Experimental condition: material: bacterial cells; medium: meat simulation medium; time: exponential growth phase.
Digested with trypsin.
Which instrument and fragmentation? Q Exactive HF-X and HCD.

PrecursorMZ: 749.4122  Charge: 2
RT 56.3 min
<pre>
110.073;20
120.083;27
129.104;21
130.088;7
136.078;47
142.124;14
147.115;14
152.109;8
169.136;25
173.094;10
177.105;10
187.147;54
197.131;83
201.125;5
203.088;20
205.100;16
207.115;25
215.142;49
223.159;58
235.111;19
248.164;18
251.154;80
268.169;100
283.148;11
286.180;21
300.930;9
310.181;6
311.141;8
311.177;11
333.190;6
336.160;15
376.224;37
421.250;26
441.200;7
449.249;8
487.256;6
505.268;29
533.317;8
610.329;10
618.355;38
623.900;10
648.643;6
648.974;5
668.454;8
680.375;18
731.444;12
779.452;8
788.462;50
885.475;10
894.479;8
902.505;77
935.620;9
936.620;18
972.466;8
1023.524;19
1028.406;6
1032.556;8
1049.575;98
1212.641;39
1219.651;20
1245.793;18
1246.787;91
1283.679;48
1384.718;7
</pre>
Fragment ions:
147.115: y(1)
248.164: y(2)
376.224: y(4)
505.268: y(5)
618.355: y(6)
731.444: y(7)
788.462: y(8)
902.505: y(9)
1049.575: y(10)
1212.641: y(11)
1283.679: y(12)
1384.718: y(13)
215.142: b(2)
286.180: b(3)
449.249: b(4)
129.104: y(1)-H2O
130.088: y(1)-NH3
487.256: y(5)-H2O
885.475: y(9)-NH3
1032.556: y(10)-NH3
197.131: b(2)-H2O
268.169: b(3)-H2O
187.147: a(2)
421.250: a(4)
173.094: TA internal
207.115: AY-CO internal
235.111: AY internal
283.148: YF-CO internal
311.141: YF internal
336.160: TAY internal
120.083: imm. F
136.078: imm. Y
Assignment: LTAYFNGLLEGATK
P(correct): 0.99
Modified residues: none | Chemical formula: C69H108N16O21 | Mass error: +14.9 ppm | Matched intensity: 64% | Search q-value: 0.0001 | Organism: Carnobacterium maltaromaticum | Neutral mass: 1496.810 Da